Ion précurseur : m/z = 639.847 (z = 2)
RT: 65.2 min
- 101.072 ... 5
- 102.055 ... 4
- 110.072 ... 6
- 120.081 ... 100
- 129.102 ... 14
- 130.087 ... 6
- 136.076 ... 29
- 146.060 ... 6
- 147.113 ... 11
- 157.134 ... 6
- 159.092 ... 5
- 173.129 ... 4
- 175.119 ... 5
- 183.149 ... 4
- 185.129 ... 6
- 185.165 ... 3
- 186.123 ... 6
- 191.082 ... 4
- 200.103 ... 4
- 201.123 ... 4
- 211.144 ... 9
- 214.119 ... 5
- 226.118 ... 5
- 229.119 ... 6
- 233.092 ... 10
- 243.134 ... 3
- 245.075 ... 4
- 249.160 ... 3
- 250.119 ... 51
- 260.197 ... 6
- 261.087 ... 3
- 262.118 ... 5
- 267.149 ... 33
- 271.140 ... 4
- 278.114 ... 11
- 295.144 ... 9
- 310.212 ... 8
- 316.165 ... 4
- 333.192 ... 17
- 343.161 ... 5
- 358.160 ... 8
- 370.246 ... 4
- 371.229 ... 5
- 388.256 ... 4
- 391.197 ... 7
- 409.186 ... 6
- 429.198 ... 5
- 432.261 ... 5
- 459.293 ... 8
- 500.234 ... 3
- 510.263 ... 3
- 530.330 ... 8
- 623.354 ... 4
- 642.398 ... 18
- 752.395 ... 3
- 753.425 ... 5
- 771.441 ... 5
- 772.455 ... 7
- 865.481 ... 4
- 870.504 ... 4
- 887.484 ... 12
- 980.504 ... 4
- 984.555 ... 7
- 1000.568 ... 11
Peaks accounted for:
147.113: y(1)
333.192: y(2)
432.261: y(3)
642.398: y(5)
771.441: y(6)
870.504: y(7)
984.555: y(8)
295.144: b(2)
409.186: b(3)
129.102: y(1)-H2O
130.087: y(1)-NH3
316.165: y(2)-NH3
753.425: y(6)-H2O
267.149: a(2)
183.149: int PL-CO
186.123: int NV-CO
201.123: int VE-CO
211.144: int PL
214.119: int NV
229.119: int VE
262.118: int FN
310.212: int PLV
343.161: int NVE
102.055: imm(E)
120.081: imm(F)
159.092: imm(W)
Top hit: FFNVEPLVWK
Conf.: firm
Mods: none
Molecular formula: C65H91N13O14
Theoretical neutral mass: 1277.6808 Da
Share of listed intensity explained: 52%
Backbone bonds with an ion: 7 of 9
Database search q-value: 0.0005
Protein: Nuclear pore complex protein Nup98-Nup96 (Nup98-96, Q9VCH5)
Protein positions: 1185-1194
Protein's organism: Drosophila melanogaster
Precursor neutral mass: 1277.679 Da
Stretches of unproven order: P6-L7

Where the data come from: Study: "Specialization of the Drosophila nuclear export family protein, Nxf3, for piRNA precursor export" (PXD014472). Derived from Drosophila melanogaster. Sample details: strain: w1118; material: ovary; genotype: wild type (control); time: 3-5 days old; treatment: Nxf3 immunoprecipitation; extract: anti-Nxf3 immunoprecipitate, on-bead trypsin digest. Enzyme used for proteolysis: trypsin. Instrument: Q Exactive HF, HCD.